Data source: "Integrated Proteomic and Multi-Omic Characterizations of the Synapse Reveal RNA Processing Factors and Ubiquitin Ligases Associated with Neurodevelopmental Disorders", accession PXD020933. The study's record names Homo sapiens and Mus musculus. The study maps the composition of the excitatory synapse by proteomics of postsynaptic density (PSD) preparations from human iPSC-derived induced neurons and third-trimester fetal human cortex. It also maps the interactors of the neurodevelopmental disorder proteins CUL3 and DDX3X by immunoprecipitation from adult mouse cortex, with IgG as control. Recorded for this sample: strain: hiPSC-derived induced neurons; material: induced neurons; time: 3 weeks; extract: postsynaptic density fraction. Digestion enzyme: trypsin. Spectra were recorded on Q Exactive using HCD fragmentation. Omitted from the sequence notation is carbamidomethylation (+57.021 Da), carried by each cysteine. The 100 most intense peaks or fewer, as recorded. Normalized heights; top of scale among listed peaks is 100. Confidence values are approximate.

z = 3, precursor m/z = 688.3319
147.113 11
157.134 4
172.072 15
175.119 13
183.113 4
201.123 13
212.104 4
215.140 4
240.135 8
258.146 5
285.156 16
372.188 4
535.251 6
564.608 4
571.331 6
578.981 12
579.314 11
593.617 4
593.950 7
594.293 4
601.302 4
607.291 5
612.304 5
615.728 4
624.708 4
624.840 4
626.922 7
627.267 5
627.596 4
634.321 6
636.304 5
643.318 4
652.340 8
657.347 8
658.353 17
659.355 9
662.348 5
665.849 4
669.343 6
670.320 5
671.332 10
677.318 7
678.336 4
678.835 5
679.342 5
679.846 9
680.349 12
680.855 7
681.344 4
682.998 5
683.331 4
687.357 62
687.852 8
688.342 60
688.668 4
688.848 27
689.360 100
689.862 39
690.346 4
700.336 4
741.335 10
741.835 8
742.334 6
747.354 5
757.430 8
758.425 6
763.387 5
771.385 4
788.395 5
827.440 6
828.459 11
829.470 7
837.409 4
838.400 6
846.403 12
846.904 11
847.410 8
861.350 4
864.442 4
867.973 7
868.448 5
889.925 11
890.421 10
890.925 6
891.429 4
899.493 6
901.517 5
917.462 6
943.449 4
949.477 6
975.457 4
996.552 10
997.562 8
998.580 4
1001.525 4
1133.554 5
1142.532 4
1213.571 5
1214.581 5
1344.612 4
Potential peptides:
1) NGLSPLHMAAQGDHVECVK (prob. 0.99)
Chemical formula: C86H139N27O28S2
Precursor error: +0.7 ppm
Share of listed intensity explained: 23%
Bond coverage: 12 of 18
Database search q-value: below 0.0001
Observed mass: 2061.974 Da
Assigned peaks: {"147.113": "y1", "172.072": "b2", "240.135": "internal GLS-H2O", "258.146": "internal GLS", "285.156": "b3", "372.188": "b4", "535.251": "y4", "593.617": "y16+++", "593.950": "y16+++ isotope", "607.291": "y11++", "634.321": "y5", "741.335": "y13++", "741.835": "y13++ isotope", "742.334": "y13++ 2nd isotope", "771.385": "y6", "837.409": "y15-H2O++", "846.403": "y15++", "846.904": "y15++ isotope", "847.410": "y15++ 2nd isotope", "889.925": "y16++", "890.421": "y16++ isotope", "890.925": "y16++ 2nd isotope", "891.429": "y16++ 3rd isotope", "943.449": "y8", "975.457": "b10-NH3", "1142.532": "y10", "1213.571": "y11", "1214.581": "y11 isotope", "1344.612": "y12"}